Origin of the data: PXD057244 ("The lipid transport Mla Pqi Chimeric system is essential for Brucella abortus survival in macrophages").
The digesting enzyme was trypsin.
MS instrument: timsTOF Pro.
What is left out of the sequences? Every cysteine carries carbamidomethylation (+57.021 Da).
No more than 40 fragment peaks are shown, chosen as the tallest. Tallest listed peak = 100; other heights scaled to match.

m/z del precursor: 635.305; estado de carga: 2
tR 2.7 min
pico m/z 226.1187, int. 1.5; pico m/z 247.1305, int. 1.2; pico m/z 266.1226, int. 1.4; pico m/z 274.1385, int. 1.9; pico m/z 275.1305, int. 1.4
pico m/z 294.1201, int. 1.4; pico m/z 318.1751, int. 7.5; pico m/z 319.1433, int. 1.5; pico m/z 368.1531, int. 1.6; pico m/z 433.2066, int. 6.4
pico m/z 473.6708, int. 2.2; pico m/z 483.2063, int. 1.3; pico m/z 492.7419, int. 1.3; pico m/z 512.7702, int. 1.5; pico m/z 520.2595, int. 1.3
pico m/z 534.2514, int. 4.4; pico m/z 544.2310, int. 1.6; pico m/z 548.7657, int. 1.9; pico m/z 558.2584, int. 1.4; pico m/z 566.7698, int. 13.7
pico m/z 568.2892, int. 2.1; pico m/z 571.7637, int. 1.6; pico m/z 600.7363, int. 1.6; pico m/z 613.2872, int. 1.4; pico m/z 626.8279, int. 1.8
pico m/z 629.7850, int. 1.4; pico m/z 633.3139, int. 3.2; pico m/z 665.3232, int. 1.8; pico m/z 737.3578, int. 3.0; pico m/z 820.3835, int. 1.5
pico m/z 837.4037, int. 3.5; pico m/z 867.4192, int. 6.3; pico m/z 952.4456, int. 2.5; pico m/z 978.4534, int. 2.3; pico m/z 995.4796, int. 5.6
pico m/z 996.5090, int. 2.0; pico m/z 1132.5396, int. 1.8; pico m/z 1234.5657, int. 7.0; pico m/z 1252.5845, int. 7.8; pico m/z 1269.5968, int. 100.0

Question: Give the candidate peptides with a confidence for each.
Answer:
1) HHQAYVTN(deam)GNK (prob. 0.98)

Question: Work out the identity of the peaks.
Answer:
318.1751 → y3
433.2066 → y4
534.2514 → y5
633.3139 → y6
867.4192 → y8
995.4796 → y9
1132.5396 → y10
566.7698 → y10++
275.1305 → b2
319.1433 → b5++
837.4037 → b7
952.4456 → b8
978.4534 → y9-NH3
558.2584 → y10-NH3++
820.3835 → b7-NH3
247.1305 → a2
1269.5968 → precursor